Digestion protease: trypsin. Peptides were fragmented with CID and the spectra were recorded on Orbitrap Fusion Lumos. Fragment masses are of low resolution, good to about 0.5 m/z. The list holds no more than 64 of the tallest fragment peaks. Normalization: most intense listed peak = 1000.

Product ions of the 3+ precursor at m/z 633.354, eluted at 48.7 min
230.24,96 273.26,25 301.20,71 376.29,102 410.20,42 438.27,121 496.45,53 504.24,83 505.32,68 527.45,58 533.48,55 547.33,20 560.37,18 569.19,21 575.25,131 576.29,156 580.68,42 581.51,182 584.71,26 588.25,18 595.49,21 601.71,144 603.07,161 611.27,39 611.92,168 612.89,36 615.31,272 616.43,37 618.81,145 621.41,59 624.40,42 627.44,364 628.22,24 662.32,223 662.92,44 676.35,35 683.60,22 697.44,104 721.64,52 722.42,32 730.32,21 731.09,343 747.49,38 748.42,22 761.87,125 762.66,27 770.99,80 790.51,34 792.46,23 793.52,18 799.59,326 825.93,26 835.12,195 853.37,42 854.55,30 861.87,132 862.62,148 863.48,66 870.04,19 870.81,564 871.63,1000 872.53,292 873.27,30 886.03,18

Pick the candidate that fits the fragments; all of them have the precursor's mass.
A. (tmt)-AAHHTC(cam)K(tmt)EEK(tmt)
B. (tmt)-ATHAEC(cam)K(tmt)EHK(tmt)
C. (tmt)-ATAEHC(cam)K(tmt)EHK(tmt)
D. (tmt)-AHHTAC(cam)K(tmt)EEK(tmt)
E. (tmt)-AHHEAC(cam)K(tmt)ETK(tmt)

D = (tmt)-AHHTAC(cam)K(tmt)EEK(tmt).

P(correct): 99%
Fragment annotation:
| m/z | ion |
|---|---|
| 376.29 | y1 |
| 576.29 | y5^2 |
| 611.92 | y6^2 |
| 662.32 | y7^2 |
| 731.09 | y8^2 |
| 799.59 | y9^2 |
| 301.20 | b1 |
| 438.27 | b2 |
| 575.25 | b3 |
| 676.35 | b4 |
| 747.49 | b5 |
| 697.44 | b8^2 |
| 761.87 | b9^2 |
| 603.07 | y6-H2O^2 |
| 273.26 | a1 |
| 410.20 | a2 |
| 547.33 | a3 |
| 627.44 | precursor-H2O^3 |
| 748.42 | b5+i |